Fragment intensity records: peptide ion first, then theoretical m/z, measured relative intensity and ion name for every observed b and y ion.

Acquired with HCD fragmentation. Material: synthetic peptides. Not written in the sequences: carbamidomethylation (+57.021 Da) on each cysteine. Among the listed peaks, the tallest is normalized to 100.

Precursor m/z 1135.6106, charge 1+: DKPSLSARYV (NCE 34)
mz 341.182 intensity 1 [b3]
mz 437.251 intensity 2 [y3]
mz 508.288 intensity 3 [y4]
mz 541.298 intensity 3 [b5]
mz 595.320 intensity 7 [y5]
mz 628.330 intensity 1 [b6]
mz 699.367 intensity 1 [b7]
mz 708.404 intensity 2 [y6]
mz 855.468 intensity 8 [b8]
mz 892.489 intensity 9 [y8]
mz 1018.532 intensity 3 [b9]
mz 1020.584 intensity 100 [y9]

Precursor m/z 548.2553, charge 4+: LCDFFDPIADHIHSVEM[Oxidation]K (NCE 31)
mz 147.113 intensity 8 [y1]
mz 274.122 intensity 25 [b2]
mz 294.148 intensity 18 [y2]
mz 373.679 intensity 7 [y6^2+]
mz 389.149 intensity 41 [b3]
mz 394.857 intensity 1 [y10^3+]
mz 423.191 intensity 5 [y3]
mz 430.221 intensity 1 [y7^2+]
mz 464.903 intensity 69 [y12^3+]
mz 498.750 intensity 16 [y8^2+]
mz 503.245 intensity 4 [y13^3+]
mz 522.259 intensity 3 [y4]
mz 536.217 intensity 35 [b4]
mz 552.268 intensity 4 [y14^3+]
mz 556.264 intensity 14 [y9^2+]
mz 591.782 intensity 97 [y10^2+]
mz 609.291 intensity 14 [y5]
mz 648.324 intensity 44 [y11^2+]
mz 683.286 intensity 13 [b5]
mz 696.851 intensity 100 [y12^2+]
mz 746.350 intensity 26 [y6]
mz 754.364 intensity 17 [y13^2+]
mz 798.313 intensity 30 [b6]
mz 827.898 intensity 12 [y14^2+]
mz 859.434 intensity 7 [y7]
mz 895.365 intensity 2 [b7]
mz 901.433 intensity 4 [y15^2+]
mz 996.493 intensity 6 [y8]
mz 1111.520 intensity 2 [y9]
mz 1182.557 intensity 5 [y10]

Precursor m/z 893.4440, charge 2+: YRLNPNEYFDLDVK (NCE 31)
mz 147.113 intensity 43 [y1]
mz 246.181 intensity 68 [y2]
mz 320.172 intensity 5 [b2]
mz 361.208 intensity 19 [y3]
mz 444.222 intensity 9 [b7^2+]
mz 474.292 intensity 23 [y4]
mz 525.754 intensity 7 [b8^2+]
mz 547.299 intensity 29 [b4]
mz 589.319 intensity 9 [y5]
mz 599.288 intensity 5 [b9^2+]
mz 656.801 intensity 10 [b10^2+]
mz 713.344 intensity 3 [b11^2+]
mz 736.388 intensity 6 [y6]
mz 758.394 intensity 8 [b6]
mz 770.857 intensity 8 [b12^2+]
mz 820.391 intensity 4 [b13^2+]
mz 887.437 intensity 29 [b7]
mz 899.451 intensity 5 [y7]
mz 1028.494 intensity 3 [y8]
mz 1050.500 intensity 22 [b8]
mz 1197.569 intensity 16 [b9]
mz 1239.589 intensity 13 [y10]
mz 1312.596 intensity 65 [b10]
mz 1425.680 intensity 16 [b11]
mz 1540.707 intensity 100 [b12]
mz 1639.775 intensity 18 [b13]

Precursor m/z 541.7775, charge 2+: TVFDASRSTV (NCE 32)
mz 118.086 intensity 1 [y1]
mz 201.123 intensity 26 [b2]
mz 441.719 intensity 2 [y8^2+]
mz 462.267 intensity 1 [y4]
mz 549.299 intensity 8 [y5]
mz 620.336 intensity 32 [y6]
mz 735.363 intensity 31 [y7]
mz 864.421 intensity 3 [b8]
mz 882.432 intensity 100 [y8]
mz 981.500 intensity 2 [y9]

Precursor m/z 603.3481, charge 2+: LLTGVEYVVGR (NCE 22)
mz 175.119 intensity 2 [y1]
mz 227.175 intensity 55 [b2]
mz 232.140 intensity 13 [y2]
mz 328.223 intensity 16 [b3]
mz 331.209 intensity 11 [y3]
mz 385.245 intensity 4 [b4]
mz 411.229 intensity 2 [y7^2+]
mz 430.277 intensity 10 [y4]
mz 484.313 intensity 14 [b5]
mz 490.264 intensity 55 [y9^2+]
mz 546.806 intensity 9 [y10^2+]
mz 593.341 intensity 25 [y5]
mz 613.356 intensity 6 [b6]
mz 722.383 intensity 52 [y6]
mz 776.419 intensity 2 [b7]
mz 821.452 intensity 11 [y7]
mz 875.487 intensity 3 [b8]
mz 878.473 intensity 34 [y8]
mz 974.556 intensity 3 [b9]
mz 979.521 intensity 100 [y9]
mz 1092.605 intensity 4 [y10]

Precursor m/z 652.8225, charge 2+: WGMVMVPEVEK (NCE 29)
mz 147.113 intensity 11 [y1]
mz 244.108 intensity 67 [b2]
mz 276.155 intensity 6 [y2]
mz 375.149 intensity 46 [b3]
mz 375.224 intensity 8 [y3]
mz 474.217 intensity 10 [b4]
mz 601.319 intensity 100 [y5]
mz 605.257 intensity 3 [b5]
mz 700.388 intensity 37 [y6]
mz 704.326 intensity 2 [b6]
mz 831.428 intensity 75 [y7]
mz 930.496 intensity 48 [y8]
mz 1061.537 intensity 22 [y9]
mz 1118.558 intensity 35 [y10]

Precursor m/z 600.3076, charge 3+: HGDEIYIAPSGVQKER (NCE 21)
mz 414.698 intensity 50 [b7^2+]
mz 450.749 intensity 100 [y8^2+]
mz 715.305 intensity 50 [b6]
mz 899.426 intensity 50 [b8]
mz 900.490 intensity 100 [y8]